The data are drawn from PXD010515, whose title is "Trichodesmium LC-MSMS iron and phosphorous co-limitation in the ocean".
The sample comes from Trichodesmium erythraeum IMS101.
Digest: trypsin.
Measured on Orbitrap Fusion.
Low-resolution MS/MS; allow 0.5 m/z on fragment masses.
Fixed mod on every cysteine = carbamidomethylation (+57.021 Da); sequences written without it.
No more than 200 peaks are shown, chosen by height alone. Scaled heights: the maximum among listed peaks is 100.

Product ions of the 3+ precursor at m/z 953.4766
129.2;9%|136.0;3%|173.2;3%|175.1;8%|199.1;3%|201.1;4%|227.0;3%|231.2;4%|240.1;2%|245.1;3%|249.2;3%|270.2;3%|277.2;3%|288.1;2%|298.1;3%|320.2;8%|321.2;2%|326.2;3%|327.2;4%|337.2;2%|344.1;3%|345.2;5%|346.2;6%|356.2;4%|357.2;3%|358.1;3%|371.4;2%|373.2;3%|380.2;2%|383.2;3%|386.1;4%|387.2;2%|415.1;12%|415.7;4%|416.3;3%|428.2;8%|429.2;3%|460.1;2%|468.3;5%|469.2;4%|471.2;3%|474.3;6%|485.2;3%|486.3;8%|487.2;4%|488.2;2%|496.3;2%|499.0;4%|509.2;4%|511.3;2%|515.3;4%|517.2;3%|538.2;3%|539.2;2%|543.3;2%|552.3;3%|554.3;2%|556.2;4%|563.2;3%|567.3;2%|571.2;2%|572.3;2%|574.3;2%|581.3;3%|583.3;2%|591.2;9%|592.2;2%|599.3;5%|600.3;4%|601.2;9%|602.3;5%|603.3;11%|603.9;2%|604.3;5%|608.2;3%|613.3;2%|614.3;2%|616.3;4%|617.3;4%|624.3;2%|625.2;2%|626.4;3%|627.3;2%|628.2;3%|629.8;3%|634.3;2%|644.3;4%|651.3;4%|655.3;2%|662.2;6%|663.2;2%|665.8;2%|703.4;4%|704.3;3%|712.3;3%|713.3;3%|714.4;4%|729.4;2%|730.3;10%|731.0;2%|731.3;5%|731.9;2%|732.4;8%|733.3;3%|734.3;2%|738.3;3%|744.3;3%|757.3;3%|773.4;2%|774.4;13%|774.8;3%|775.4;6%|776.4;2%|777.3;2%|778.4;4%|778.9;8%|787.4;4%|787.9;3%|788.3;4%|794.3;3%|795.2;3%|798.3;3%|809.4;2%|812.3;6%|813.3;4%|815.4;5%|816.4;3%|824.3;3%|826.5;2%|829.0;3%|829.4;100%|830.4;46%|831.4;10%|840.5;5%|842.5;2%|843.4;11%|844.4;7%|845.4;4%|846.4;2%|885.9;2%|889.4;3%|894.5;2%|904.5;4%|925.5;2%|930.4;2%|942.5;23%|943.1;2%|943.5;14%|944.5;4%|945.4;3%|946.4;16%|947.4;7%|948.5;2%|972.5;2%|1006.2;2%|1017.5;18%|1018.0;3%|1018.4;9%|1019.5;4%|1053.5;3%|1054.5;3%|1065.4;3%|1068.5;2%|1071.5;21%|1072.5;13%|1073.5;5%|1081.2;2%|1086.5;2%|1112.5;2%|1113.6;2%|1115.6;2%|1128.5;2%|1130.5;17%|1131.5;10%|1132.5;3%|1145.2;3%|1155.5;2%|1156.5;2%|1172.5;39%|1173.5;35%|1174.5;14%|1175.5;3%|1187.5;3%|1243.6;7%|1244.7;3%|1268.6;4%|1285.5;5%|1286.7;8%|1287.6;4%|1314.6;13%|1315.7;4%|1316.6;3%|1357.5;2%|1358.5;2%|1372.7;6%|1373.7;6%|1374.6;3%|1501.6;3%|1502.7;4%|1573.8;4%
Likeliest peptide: DEKLDEIKDSLAESITELPEEEAVR (99%)
Modified residues: none
Chemical formula: C121H200N30O49
Precursor mass error: -0.0 ppm
Backbone bonds with an ion: 17 of 24
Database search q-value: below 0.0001
From protein: Polyribonucleotide nucleotidyltransferase (pnp, Q115K2)
Taxon: Trichodesmium erythraeum
Order taken from the database: D1-E2, L4-D5, I7-D9, S10-L11, E22-V24
Peak annotations:
y7 829.4
y7 13C 830.4
y10 1172.5
y8 942.5
y9 1071.5
y9 13C 1072.5
y7 2+ 415.1
y5 603.3
b7 or y15 2+ 843.4
b6 730.3
b5 601.2
y1 175.1
y6 732.4
b11 1286.7
y12 1372.7
y4 474.3
y12 13C 1373.7
y11 1285.5
b5 13C 602.3
b14 1573.8
b11 13C 1287.6
y6 13C 733.3
y13 1501.6
b2 245.1
b3 373.2
b9 1086.5